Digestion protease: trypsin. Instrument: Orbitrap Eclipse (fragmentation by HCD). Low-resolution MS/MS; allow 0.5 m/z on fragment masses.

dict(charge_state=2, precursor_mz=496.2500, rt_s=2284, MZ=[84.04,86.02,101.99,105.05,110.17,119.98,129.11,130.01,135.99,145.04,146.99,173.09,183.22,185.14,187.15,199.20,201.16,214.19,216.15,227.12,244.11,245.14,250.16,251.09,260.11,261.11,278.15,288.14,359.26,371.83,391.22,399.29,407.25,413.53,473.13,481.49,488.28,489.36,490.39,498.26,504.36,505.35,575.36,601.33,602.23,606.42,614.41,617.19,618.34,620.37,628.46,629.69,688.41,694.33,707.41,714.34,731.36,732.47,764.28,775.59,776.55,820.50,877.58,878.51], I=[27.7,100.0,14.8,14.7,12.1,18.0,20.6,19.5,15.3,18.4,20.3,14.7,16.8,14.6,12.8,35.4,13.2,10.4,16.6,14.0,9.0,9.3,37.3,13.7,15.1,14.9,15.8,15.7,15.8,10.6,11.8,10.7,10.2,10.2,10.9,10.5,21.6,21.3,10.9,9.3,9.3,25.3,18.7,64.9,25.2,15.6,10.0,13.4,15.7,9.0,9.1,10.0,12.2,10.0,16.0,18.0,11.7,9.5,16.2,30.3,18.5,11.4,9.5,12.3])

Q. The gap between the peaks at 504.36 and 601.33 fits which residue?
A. Gap 96.97: proline (P), residue mass 97.05.

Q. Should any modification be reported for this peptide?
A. No, there is none to report.

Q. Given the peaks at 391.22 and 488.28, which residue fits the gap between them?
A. A residue mass of 97.05, that of proline (P), matches the observed gap of 97.06.

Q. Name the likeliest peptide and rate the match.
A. NYLPPEMK 0.99

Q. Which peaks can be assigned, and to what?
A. 86.02 = imm. L/I, 129.11 = y1-H2O, 135.99 = imm. Y, 146.99 = y1, 250.16 = a2, 260.11 = b2-H2O or y2-H2O, 278.15 = b2 or y2, 391.22 = b3, 407.25 = y3, 488.28 = b4, 504.36 = y4, 601.33 = y5, 602.23 = y5 iso1, 714.34 = y6 or b6, 877.58 = y7

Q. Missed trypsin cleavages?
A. Zero missed sites.

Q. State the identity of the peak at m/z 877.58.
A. For m/z 877.58, the assignment is y7: the last 7 residues (YLPPEMK), charge 1+.

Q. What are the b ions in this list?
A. b3 and b4.